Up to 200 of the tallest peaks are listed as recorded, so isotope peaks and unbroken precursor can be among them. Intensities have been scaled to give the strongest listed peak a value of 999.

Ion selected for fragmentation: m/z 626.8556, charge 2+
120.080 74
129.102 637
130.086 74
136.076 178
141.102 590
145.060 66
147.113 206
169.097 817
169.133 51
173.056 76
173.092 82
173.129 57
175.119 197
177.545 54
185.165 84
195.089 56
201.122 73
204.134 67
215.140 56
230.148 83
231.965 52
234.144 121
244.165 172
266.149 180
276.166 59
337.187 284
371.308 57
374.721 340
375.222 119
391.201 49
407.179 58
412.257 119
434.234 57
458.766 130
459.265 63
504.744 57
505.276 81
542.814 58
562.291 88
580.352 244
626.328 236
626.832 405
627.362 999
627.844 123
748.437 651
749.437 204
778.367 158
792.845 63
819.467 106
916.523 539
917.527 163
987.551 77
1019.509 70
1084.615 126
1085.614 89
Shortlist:
#1 PAPAPAPAPAPAPK, probability 0.99
Mods: none; Explained intensity: 61%; Observed mass: 1251.697 Da; Stretches of unproven order: P1-A2, P7-A8, P9-A10, P11-A12
Ion assignments:
129.102 y1-H2O
130.086 y1-NH3
141.102 a2
147.113 y1
169.097 b2
244.165 y2
266.149 b3
337.187 b4
374.721 y8++
375.222 y8++ isotope
412.257 y4
434.234 b5
458.766 y10++
459.265 y10++ isotope
505.276 b6
542.814 y12++
580.352 y6
748.437 y8
749.437 y8 isotope
819.467 y9
916.523 y10
917.527 y10 isotope
987.551 y11
1084.615 y12
1085.614 y12 isotope

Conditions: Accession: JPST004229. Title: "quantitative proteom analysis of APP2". Sample organism: Arabidopsis thaliana. Cleaved with trypsin. Tandem mass spectra were obtained on Orbitrap Exploris 480 by means of HCD fragmentation.